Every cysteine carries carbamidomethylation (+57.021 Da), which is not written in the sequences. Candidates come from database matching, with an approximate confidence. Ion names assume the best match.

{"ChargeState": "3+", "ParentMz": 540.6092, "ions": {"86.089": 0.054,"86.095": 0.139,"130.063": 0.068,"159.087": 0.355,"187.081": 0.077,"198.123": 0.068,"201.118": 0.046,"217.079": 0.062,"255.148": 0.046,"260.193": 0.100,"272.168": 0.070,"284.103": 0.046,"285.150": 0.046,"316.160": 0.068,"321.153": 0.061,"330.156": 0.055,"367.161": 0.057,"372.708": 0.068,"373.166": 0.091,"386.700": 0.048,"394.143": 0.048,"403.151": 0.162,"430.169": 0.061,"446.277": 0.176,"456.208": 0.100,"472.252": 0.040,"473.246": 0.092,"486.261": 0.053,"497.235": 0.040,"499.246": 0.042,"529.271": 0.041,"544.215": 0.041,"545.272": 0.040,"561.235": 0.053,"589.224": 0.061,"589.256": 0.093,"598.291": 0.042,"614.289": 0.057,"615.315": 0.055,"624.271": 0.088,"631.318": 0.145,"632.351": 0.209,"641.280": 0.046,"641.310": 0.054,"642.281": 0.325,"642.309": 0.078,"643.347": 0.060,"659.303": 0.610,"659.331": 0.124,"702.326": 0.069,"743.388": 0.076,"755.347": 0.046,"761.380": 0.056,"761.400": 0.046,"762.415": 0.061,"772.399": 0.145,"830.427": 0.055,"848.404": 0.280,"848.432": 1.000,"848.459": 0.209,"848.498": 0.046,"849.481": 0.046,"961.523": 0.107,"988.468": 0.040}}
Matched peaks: imm L/I 86.10, internal SE 217.08, y2+ 260.19, b5-H2O++ 321.15, b5++ 330.16, internal WW 373.17, b6++ 386.70, internal ENW 430.17, y3+ 446.28, b4-NH3+ 456.21, y7-H2O++ 472.25, y4-NH3+ 615.32, y9++ 631.32, y4+ 632.35, b5-H2O+ 641.31, b5-NH3+ 642.28, b5+ 659.30, y5-H2O+ 743.39, y5+ 761.40, b6+ 772.40, y6-H2O+ 830.43, y6+ 848.43, y7+ 961.52, b8+ 988.47
Best hit: KTENWLSEWWLK
Confidence in the match: very high
Chemical formula: C78H110N18O20 | Error: -5.3 ppm | Source protein: Carnitine O-acetyltransferase (CRAT, P43155) | Location: 93-104 | Measured neutral mass: 1618.806 Da | Order not shown by the fragments: K1-E3, N4-W5, L11-K12

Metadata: The sample analysed here came from Homo sapiens. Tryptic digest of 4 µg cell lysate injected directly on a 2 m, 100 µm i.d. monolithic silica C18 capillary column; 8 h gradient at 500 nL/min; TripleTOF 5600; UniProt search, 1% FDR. The protease here was trypsin. The data come from TripleTOF 5600.